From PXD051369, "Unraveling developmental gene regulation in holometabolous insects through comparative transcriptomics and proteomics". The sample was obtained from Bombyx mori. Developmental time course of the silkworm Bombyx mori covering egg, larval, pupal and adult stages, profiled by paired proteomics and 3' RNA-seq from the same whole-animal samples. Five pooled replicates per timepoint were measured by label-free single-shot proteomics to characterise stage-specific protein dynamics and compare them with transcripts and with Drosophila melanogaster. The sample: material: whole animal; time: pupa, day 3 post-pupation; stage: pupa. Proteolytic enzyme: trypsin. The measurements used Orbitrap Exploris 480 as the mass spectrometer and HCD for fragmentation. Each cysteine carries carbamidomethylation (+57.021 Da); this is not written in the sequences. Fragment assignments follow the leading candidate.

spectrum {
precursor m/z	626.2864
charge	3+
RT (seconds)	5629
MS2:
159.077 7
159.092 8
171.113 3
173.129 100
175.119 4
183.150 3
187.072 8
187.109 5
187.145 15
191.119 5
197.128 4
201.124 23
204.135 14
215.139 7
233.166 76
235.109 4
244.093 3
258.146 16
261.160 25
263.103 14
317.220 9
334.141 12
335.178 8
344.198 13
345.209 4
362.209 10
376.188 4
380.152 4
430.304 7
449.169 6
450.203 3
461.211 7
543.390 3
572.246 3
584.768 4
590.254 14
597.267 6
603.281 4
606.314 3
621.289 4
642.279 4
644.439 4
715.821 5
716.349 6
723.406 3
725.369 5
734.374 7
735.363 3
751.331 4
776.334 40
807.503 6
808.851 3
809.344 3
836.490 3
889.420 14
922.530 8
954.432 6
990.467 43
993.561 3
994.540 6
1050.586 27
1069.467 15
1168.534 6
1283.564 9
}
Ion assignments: 335.178 is y3 | 450.203 is y4 | 597.267 is y5 | 725.369 is y6 | 954.432 is y8 | 1069.467 is y9 | 1168.534 is y10 | 584.768 is y10++ | 1283.564 is y11 | 642.279 is y11++ | 715.821 is y12++ | 751.331 is y13++ | 808.851 is y14++ | 261.160 is b2 | 376.188 is b3 | 233.166 is a2 | 334.141 is int(FDA) | 449.169 is int(DAFD)
Likeliest peptide: LFDAFDVDNDKFN[+0.9840]GMK, 98%
Molecular formula: C84H121N19O28S
Explained intensity: 28%
Backbone bonds with an ion: 11 of 15
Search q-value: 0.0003
Stretches of unproven order: L1-F2, N9-D10, G14-K16